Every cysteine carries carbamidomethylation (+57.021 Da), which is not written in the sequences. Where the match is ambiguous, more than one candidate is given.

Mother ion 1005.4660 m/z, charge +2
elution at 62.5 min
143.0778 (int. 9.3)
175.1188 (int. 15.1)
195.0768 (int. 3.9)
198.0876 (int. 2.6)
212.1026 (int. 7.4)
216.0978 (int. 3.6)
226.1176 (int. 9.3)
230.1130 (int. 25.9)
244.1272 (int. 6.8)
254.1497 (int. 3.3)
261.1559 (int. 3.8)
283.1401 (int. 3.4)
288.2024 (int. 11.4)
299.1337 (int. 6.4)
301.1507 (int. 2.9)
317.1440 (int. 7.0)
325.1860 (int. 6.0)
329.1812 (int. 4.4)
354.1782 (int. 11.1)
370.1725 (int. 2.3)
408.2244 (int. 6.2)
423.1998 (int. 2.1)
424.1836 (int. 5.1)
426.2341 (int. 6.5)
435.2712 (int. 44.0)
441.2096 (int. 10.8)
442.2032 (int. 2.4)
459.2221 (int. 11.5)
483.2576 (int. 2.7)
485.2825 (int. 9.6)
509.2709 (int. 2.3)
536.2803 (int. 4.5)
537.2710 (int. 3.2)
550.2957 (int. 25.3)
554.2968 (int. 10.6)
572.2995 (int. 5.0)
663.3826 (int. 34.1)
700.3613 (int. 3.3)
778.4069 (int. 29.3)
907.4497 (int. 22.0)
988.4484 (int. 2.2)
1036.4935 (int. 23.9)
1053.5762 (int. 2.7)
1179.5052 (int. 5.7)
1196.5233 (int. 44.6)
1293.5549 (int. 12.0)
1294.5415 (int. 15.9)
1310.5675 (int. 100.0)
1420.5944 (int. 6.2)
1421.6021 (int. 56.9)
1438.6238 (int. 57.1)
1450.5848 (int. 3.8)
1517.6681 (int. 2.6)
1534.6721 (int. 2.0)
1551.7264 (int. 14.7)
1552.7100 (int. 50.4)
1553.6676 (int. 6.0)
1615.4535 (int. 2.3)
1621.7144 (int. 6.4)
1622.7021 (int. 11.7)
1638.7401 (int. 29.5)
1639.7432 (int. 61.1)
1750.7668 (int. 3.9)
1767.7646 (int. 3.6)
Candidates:
* AATQSLQNCEEDLDFLR, probability 99%
Modifications: only the fixed ones; Chemical formula: C83H132N24O32S; Calculated mass: 2008.9160 Da; Precursor error: +0.7 ppm; Matched intensity: 70%; Cleavages seen: 14 of 16; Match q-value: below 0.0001; Protein match: Prefoldin subunit 3 (SMACR_03704, A0A8S9A2M7); Protein positions: 149-165; Organism: Sordaria macrospora; Measured neutral mass: 2008.917 Da; Stretches of unproven order: A1-T3
What each peak is:
1310.5675,y10
1438.6238,y11
1421.6021,y11-NH3
1196.5233,y9
435.2712,y3
663.3826,y5
1638.7401,y13
778.4069,y6
230.1130,internal TQ
550.2957,y4
1036.4935,y8
907.4497,y7
175.1188,y1
459.2221,b5
288.2024,y2
354.1782,b4-H2O
441.2096,b5-H2O
554.2968,b6-H2O
226.1176,b3-H2O
212.1026,internal TQ-H2O
317.1440,internal TQS
244.1272,b3
1621.7144,y13-NH3
299.1337,internal TQS-H2O
1179.5052,y9-NH3
572.2995,b6
329.1812,internal QSL
216.0978,internal QS
283.1401,internal ATQ-H2O
700.3613,b7
301.1507,internal ATQ
198.0876,internal QS-H2O
1534.6721,y12-NH3

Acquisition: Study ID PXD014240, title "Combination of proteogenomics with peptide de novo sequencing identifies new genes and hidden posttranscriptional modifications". The sample under study is from Sordaria macrospora. The sample: strain: R19027 (wild type); genotype: wild type; genome: PRJNA391581; material: mycelium; time: 7 days; medium: BMM liquid medium; method: trypsin digestion, pH 8. The peptides come from proteins digested with trypsin.